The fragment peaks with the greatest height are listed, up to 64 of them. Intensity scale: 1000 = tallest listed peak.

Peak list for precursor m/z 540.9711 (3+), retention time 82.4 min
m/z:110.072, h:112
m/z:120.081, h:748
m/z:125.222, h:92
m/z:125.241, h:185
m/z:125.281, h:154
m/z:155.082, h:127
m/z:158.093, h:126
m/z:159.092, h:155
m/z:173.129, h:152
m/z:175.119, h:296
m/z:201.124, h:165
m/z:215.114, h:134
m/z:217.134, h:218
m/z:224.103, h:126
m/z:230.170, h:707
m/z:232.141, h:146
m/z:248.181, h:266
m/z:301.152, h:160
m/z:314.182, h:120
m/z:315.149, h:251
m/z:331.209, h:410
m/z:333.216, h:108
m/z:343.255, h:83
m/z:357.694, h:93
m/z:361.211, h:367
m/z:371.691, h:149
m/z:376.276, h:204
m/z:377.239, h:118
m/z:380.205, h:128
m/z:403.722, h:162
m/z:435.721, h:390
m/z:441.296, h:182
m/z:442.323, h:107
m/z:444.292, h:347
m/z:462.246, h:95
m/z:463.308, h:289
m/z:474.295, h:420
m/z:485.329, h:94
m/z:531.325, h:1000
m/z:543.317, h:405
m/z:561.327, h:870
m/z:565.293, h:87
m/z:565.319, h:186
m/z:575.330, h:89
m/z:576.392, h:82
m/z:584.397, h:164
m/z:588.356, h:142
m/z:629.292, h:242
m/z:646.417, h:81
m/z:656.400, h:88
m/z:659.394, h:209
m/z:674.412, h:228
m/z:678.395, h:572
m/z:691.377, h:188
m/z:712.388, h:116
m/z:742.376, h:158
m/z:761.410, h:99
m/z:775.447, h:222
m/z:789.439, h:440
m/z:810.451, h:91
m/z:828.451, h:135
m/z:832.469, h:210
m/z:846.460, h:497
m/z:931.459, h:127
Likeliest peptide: (tmt)-MLSLN(deam)GPFSIVGR
Conf.: 0.99
Monoisotopic mass: 1619.8908 Da
Mass error: +0.4 ppm
Intensity explained: 61%
Cleavages seen: 12 of 12
Protein match: Superoxide dismutase [Cu-Zn] (sod1, A0A8C4ZL50)
Protein's organism: Gadus morhua
Neutral mass: 1619.891 Da
Peak assignments: 120.081 imm. F, 155.082 internal GP, 158.093 y1-NH3, 173.129 internal LS-CO, 175.119 y1, 201.124 internal LS, 215.114 y2-NH3, 230.170 cleaved tag, 232.141 y2, 314.182 y3-NH3, 331.209 y3, 333.216 a1, 361.211 b1, 444.292 y4, 474.295 b2, 531.325 y5, 543.317 b3-H2O, 561.327 b3, 646.417 a4, 656.400 b4-H2O, 674.412 b4, 678.395 y6, 775.447 y7, 789.439 b5, 828.451 b6-H2O, 832.469 y8, 846.460 b6

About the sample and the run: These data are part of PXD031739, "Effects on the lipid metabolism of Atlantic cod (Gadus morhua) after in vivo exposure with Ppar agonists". In terms of species, the sample is from Gadus morhua. Juvenile male Atlantic cod were injected with the Ppar agonists WY-14,643 or GW501516 at low and high dose, or with solvent control. Liver proteomics with TMT 10-plex labelling was used to study effects on lipid metabolism. Sample conditions: material: liver. The peptides come from proteins digested with trypsin. Peptides were fragmented with HCD and the spectra were recorded on Q Exactive.